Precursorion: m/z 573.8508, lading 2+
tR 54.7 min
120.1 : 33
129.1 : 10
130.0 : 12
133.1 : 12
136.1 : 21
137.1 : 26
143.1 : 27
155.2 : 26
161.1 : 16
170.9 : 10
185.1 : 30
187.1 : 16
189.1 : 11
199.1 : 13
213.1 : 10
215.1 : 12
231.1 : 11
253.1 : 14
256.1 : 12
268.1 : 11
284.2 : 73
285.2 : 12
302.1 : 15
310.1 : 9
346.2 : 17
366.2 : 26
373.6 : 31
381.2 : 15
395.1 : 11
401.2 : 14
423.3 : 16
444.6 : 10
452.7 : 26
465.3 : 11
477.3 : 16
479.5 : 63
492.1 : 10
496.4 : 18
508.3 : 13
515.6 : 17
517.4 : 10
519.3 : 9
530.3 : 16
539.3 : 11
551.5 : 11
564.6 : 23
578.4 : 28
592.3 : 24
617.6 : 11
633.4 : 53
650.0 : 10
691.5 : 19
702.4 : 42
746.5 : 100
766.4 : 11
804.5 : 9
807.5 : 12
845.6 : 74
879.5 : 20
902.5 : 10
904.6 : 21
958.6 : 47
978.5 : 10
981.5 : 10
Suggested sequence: STLVLHDLLK[Label:13C(6)15N(2)] - 0.99
Modifications: a heavy SILAC label on K10 | Mass error: -2.5 ppm | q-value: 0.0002 | Measured neutral mass: 1145.687 Da | Stretches of unproven order: none
Matched peaks:
y6: 746.5
y7: 845.6
b3-H2O: 284.2
y5: 633.4
y8: 958.6
y6++: 373.6
y1: 155.2
y1-H2O: 137.1
b8: 879.5
y4: 496.4
a2: 161.1
y9++: 530.3
y7++: 423.3
b3: 302.1
y3: 381.2
b4: 401.2
b7: 766.4
b2: 189.1
y2: 268.1

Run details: The material is from Homo sapiens. Enzyme used for proteolysis: trypsin. Instrument: Orbitrap Ascend; fragmentation: HCD. Fragment masses are of low resolution, good to about 0.5 m/z.